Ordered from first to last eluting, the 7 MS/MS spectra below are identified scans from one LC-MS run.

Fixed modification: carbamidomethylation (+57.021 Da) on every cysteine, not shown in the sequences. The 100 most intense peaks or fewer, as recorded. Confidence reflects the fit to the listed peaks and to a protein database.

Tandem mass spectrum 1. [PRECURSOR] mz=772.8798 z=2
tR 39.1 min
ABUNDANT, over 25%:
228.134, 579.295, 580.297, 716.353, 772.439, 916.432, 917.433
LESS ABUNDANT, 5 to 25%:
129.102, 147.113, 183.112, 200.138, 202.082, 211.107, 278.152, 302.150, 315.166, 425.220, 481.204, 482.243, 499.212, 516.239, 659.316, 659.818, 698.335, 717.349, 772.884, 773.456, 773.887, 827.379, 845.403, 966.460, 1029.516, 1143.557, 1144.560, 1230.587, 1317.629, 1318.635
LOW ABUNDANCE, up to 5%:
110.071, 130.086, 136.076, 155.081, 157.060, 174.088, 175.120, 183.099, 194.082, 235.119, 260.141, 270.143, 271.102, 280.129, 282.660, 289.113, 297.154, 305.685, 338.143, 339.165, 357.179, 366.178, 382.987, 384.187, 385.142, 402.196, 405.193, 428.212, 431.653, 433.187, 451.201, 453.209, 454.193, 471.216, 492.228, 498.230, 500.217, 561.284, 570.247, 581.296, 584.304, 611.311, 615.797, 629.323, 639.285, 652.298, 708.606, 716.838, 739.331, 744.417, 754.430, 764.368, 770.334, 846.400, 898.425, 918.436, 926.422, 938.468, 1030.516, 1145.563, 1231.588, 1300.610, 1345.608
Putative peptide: LNSSNIAEHPGFMK (prob. 99%)
Calculated mass: 1543.7453 Da; Bonds covered: 12 of 13; Observed mass: 1543.745 Da
Labelled peaks: 110.071 H immonium; 129.102 y1-H2O; 130.086 y1-NH3; 147.113 y1; 155.081 internal PG; 174.088 internal NS-CO; 200.138 a2; 202.082 internal NS; 211.107 b2-NH3; 228.134 b2; 235.119 internal HP; 260.141 y2-H2O; 271.102 internal NSS-H2O; 278.152 y2; 289.113 internal NSS; 297.154 b3-H2O; 302.150 internal PGF; 315.166 b3; 338.143 internal AEH; 384.187 b4-H2O; 402.196 b4; 425.220 y3; 428.212 internal NIAE; 433.187 internal PGFM; 482.243 y4; 498.230 b5-H2O; 499.212 b5-NH3; 500.217 b5-NH3 isotope; 516.239 b5; 579.295 y5; 580.297 y5 isotope; 581.296 y5 2nd isotope; 611.311 b6-H2O; 615.797 y11++; 629.323 b6; 659.316 y12++; 659.818 y12++ isotope; 716.353 y6; 764.368 parent-NH3++; 772.884 parent++; 827.379 y7-H2O; 845.403 y7; 846.400 y7 isotope; 898.425 y8-H2O; 916.432 y8; 917.433 y8 isotope; 918.436 y8 2nd isotope; 938.468 a9; 966.460 b9; 1029.516 y9; 1030.516 y9 isotope; 1143.557 y10; 1144.560 y10 isotope; 1145.563 y10 2nd isotope; 1230.587 y11; 1231.588 y11 isotope; 1317.629 y12; 1318.635 y12 isotope

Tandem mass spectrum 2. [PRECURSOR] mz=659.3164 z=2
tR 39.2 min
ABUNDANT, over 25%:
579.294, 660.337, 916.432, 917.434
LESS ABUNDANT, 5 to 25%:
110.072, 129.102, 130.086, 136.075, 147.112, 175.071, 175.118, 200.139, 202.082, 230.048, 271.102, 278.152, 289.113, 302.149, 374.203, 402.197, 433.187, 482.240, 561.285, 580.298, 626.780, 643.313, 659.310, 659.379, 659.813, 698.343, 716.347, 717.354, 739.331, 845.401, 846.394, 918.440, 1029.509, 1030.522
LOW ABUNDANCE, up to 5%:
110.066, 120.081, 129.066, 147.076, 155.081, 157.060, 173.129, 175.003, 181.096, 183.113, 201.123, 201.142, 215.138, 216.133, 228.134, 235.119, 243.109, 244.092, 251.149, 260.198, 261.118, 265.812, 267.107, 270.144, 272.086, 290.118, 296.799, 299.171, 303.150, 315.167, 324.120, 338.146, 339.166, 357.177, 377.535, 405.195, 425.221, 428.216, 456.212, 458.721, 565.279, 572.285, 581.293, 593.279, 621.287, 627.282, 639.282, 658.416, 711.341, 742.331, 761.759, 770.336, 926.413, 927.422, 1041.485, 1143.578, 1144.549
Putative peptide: SSNIAEHPGFMK (prob. 99%)
Calculated mass: 1316.6183 Da; Bonds covered: 10 of 11; Observed mass: 1316.618 Da
Labelled peaks: 110.072 H immonium; 120.081 F immonium; 129.102 y1-H2O; 130.086 y1-NH3; 147.076 a2; 147.112 y1; 155.081 internal PG; 157.060 b2-H2O; 175.071 b2; 200.139 internal NI-CO; 201.142 internal NI-CO isotope; 202.082 internal SN; 228.134 internal NI; 235.119 internal HP; 261.118 a3; 267.107 internal EH; 271.102 b3-H2O; 272.086 b3-NH3; 278.152 y2; 289.113 b3; 290.118 b3 isotope; 299.171 internal NIA; 302.149 internal PGF; 303.150 internal PGF isotope; 315.167 internal SNI; 338.146 internal AEH; 374.203 a4; 402.197 b4; 425.221 y3; 428.216 internal NIAE; 433.187 internal PGFM; 456.212 b5-NH3; 458.721 y8++; 482.240 y4; 572.285 y10++; 579.294 y5; 580.298 y5 isotope; 711.341 a7; 716.347 y6; 717.354 y6 isotope; 739.331 b7; 845.401 y7; 916.432 y8; 917.434 y8 isotope; 918.440 y8 2nd isotope; 1029.509 y9; 1143.578 y10

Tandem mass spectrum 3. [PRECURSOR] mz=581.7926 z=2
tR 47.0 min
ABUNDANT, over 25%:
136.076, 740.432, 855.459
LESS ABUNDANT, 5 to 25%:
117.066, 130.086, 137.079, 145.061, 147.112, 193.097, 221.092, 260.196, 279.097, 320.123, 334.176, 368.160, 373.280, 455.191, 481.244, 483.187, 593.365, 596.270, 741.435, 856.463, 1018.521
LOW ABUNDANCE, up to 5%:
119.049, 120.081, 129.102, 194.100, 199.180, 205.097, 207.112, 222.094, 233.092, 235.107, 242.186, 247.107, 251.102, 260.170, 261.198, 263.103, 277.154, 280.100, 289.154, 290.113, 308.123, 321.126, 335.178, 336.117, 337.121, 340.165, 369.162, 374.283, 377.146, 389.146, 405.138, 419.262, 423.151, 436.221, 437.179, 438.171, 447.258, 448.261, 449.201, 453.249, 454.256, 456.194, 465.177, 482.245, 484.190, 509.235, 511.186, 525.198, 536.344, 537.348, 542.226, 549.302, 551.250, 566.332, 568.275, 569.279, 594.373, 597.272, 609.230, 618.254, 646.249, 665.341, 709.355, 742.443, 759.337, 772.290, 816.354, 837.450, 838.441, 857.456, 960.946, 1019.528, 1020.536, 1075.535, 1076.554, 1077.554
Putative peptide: SGYDFGYLIK (prob. 99%)
Calculated mass: 1161.5706 Da; Bonds covered: 9 of 9; Observed mass: 1161.571 Da
Labelled peaks: 117.066 a2; 120.081 F immonium; 129.102 y1-H2O; 130.086 y1-NH3; 136.076 Y immonium; 137.079 Y immonium isotope; 145.061 b2; 147.112 y1; 193.097 internal GY-CO; 194.100 internal GY-CO isotope; 205.097 internal FG; 221.092 internal GY; 222.094 internal GY isotope; 235.107 internal DF-CO; 242.186 y2-H2O; 251.102 internal YD-CO; 260.196 y2; 261.198 y2 isotope; 263.103 internal DF; 277.154 internal YL; 279.097 internal YD; 280.100 internal YD isotope; 290.113 b3-H2O; 308.123 b3; 320.123 internal DFG; 321.126 internal DFG isotope; 334.176 internal GYL; 335.178 internal GYL isotope; 336.117 internal GYD; 337.121 internal GYD isotope; 368.160 internal FGY; 369.162 internal FGY isotope; 373.280 y3; 374.283 y3 isotope; 405.138 b4-H2O; 423.151 b4; 447.258 internal GYLI; 448.261 internal GYLI isotope; 481.244 internal FGYL; 482.245 internal FGYL isotope; 483.187 internal GYDF; 484.190 internal GYDF isotope; 536.344 y4; 537.348 y4 isotope; 593.365 y5; 594.373 y5 isotope; 609.230 b6-H2O; 740.432 y6; 741.435 y6 isotope; 742.443 y6 2nd isotope; 772.290 b7-H2O; 837.450 y7-H2O; 855.459 y7; 856.463 y7 isotope; 1018.521 y8; 1019.528 y8 isotope; 1020.536 y8 2nd isotope; 1075.535 y9

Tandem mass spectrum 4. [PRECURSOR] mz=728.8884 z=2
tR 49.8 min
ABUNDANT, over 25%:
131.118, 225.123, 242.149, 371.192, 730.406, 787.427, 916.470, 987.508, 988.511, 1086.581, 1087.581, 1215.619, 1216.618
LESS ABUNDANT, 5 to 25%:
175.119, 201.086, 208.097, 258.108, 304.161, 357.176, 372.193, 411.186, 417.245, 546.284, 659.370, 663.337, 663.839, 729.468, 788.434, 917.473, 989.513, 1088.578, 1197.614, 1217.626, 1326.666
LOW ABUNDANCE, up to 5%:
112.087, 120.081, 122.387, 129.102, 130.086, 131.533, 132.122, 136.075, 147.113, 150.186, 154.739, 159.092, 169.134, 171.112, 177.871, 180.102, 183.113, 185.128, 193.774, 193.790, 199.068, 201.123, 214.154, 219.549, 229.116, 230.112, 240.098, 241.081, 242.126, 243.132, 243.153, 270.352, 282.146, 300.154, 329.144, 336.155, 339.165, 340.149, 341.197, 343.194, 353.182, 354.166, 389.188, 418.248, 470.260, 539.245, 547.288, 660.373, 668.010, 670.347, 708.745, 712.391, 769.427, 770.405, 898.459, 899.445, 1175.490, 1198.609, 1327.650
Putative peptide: LQEVAEQLELER (prob. 99%)
Calculated mass: 1455.7569 Da; Bonds covered: 10 of 11; Observed mass: 1455.762 Da
Labelled peaks: 112.087 R-NH3 immonium; 171.112 internal VA; 175.119 y1; 201.086 internal AE; 201.123 internal EV-CO; 214.154 a2; 225.123 b2-NH3; 229.116 internal EV; 230.112 internal QE-CO; 240.098 internal QE-H2O; 242.149 b2; 243.132 internal LE; 243.153 b2 isotope; 258.108 internal QE; 282.146 internal EVA-H2O; 300.154 internal EVA; 304.161 y2; 329.144 internal AEQ; 339.165 internal QEV-H2O; 343.194 a3; 353.182 b3-H2O; 354.166 b3-NH3; 357.176 internal QEV; 371.192 b3; 372.193 b3 isotope; 417.245 y3; 418.248 y3 isotope; 470.260 b4; 546.284 y4; 547.288 y4 isotope; 659.370 y5; 660.373 y5 isotope; 663.337 y11-H2O++; 663.839 y11-H2O++ isotope; 770.405 y6-NH3; 787.427 y6; 788.434 y6 isotope; 898.459 y7-H2O; 899.445 y7-NH3; 916.470 y7; 917.473 y7 isotope; 987.508 y8; 988.511 y8 isotope; 989.513 y8 2nd isotope; 1086.581 y9; 1087.581 y9 isotope; 1088.578 y9 2nd isotope; 1197.614 y10-H2O; 1198.609 y10-H2O isotope; 1215.619 y10; 1216.618 y10 isotope; 1217.626 y10 2nd isotope

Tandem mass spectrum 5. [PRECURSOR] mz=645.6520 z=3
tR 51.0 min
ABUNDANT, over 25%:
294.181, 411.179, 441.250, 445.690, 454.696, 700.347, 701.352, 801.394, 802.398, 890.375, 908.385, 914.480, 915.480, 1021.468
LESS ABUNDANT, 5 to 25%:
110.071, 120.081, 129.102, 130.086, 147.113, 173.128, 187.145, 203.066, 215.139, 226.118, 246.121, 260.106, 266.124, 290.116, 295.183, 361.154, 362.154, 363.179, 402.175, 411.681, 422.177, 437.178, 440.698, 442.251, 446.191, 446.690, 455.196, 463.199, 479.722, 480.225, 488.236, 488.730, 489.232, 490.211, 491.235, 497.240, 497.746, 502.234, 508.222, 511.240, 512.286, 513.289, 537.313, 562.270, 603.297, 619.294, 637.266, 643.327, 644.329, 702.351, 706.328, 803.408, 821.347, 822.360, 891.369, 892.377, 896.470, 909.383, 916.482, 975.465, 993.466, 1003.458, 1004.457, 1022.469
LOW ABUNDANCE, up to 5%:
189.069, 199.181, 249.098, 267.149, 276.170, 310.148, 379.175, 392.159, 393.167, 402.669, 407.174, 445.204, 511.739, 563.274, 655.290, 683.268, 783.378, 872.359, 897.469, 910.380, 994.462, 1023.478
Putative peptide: PQHQAGSDSLLTGMAFFK (prob. 99%)
Calculated mass: 1933.9356 Da; Bonds covered: 16 of 17; Observed mass: 1933.934 Da
Labelled peaks: 110.071 H immonium; 120.081 F immonium; 129.102 y1-H2O; 130.086 y1-NH3; 147.113 y1; 187.145 internal LT-CO; 189.069 internal GM; 203.066 internal SD; 215.139 internal LT; 226.118 b2; 246.121 b4++; 260.106 internal GMA; 266.124 internal QH; 276.170 y2-H2O; 290.116 internal TGM; 294.181 y2; 295.183 y2 isotope; 310.148 b6++; 361.154 internal TGMA; 363.179 b3; 402.175 b8-H2O++; 402.669 b8-NH3++; 407.174 internal GMAF; 411.179 b8++; 411.681 b8++ isotope; 441.250 y3; 442.251 y3 isotope; 445.690 b9-H2O++; 446.191 b9-H2O++ isotope; 446.690 b9-H2O++ 2nd isotope; 454.696 b9++; 455.196 b9++ isotope; 491.235 b4; 502.234 b10-H2O++; 511.240 b10++; 511.739 b10++ isotope; 512.286 y4; 513.289 y4 isotope; 562.270 b5; 563.274 b5 isotope; 619.294 b6; 643.327 y5; 644.329 y5 isotope; 700.347 y6; 701.352 y6 isotope; 702.351 y6 2nd isotope; 706.328 b7; 783.378 y7-H2O; 801.394 y7; 802.398 y7 isotope; 803.408 y7 2nd isotope; 821.347 b8; 890.375 b9-H2O; 896.470 y8-H2O; 897.469 y8-H2O isotope; 908.385 b9; 909.383 b9 isotope; 910.380 b9 2nd isotope; 914.480 y8; 915.480 y8 isotope; 916.482 y8 2nd isotope; 1003.458 b10-H2O; 1004.457 b10-H2O isotope; 1021.468 b10; 1022.469 b10 isotope; 1023.478 b10 2nd isotope

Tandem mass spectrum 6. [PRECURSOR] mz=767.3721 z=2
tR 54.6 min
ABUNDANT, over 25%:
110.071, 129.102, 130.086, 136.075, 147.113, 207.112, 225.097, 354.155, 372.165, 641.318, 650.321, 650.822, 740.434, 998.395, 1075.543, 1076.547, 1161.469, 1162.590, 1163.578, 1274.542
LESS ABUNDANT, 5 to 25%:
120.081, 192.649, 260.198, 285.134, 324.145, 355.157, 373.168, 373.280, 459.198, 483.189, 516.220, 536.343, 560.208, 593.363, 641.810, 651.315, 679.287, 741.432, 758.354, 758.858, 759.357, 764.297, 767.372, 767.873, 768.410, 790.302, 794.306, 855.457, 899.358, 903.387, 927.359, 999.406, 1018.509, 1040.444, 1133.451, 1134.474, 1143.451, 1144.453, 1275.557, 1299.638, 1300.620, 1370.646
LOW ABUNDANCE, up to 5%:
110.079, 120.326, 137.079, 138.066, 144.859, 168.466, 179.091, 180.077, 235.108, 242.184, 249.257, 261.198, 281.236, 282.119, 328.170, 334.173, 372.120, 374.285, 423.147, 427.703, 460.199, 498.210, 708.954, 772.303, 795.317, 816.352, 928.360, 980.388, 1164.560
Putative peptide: SFHSGYDFGYLIK (prob. 99%)
Calculated mass: 1532.7300 Da; Bonds covered: 11 of 12; Observed mass: 1532.730 Da
Labelled peaks: 110.071 H immonium; 120.081 F immonium; 129.102 y1-H2O; 130.086 y1-NH3; 136.075 Y immonium; 137.079 Y immonium isotope; 147.113 y1; 207.112 a2; 225.097 internal HS; 235.108 b2; 242.184 y2-H2O; 260.198 y2; 282.119 internal HSG; 285.134 internal FH; 334.173 internal GYL; 354.155 b3-H2O; 355.157 b3-H2O isotope; 372.165 b3; 373.168 b3 isotope; 373.280 y3; 374.285 y3 isotope; 423.147 internal SGYD; 459.198 b4; 460.199 b4 isotope; 483.189 internal GYDF; 498.210 b5-H2O; 516.220 b5; 536.343 y4; 593.363 y5; 641.318 y11-H2O++; 641.810 y11-NH3++; 650.321 y11++; 650.822 y11++ isotope; 679.287 b6; 740.434 y6; 741.432 y6 isotope; 758.354 parent-H2O++; 758.858 parent-NH3++; 759.357 parent-NH3++ isotope; 767.372 parent++; 767.873 parent++ isotope; 794.306 b7; 795.317 b7 isotope; 855.457 y7; 980.388 b9-H2O; 998.395 b9; 999.406 b9 isotope; 1018.509 y8; 1075.543 y9; 1076.547 y9 isotope; 1143.451 b10-H2O; 1144.453 b10-H2O isotope; 1161.469 b10; 1162.590 y10; 1274.542 b11; 1275.557 b11 isotope; 1299.638 y11

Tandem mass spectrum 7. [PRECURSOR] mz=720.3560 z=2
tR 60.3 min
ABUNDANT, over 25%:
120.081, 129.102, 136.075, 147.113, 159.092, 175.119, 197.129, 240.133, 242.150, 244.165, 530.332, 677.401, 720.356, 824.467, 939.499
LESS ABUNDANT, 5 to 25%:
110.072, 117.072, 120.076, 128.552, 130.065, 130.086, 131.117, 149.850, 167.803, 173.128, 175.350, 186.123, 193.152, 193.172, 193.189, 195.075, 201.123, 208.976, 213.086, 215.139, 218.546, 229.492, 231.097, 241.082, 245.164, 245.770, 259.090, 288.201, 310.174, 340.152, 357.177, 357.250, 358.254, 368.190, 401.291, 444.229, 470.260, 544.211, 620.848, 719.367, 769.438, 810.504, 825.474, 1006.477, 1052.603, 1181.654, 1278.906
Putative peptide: EEELDFFEILR (prob. 99%)
Calculated mass: 1438.6980 Da; Bonds covered: 8 of 10; Observed mass: 1438.697 Da
Labelled peaks: 120.081 F immonium; 175.119 y1; 231.097 a2; 241.082 b2-H2O; 259.090 b2; 288.201 y2; 401.291 y3; 470.260 y7++; 530.332 y4; 677.401 y5; 720.356 parent++; 824.467 y6; 825.474 y6 isotope; 939.499 y7

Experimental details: The biological material was derived from Homo sapiens. Fragmentation = HCD.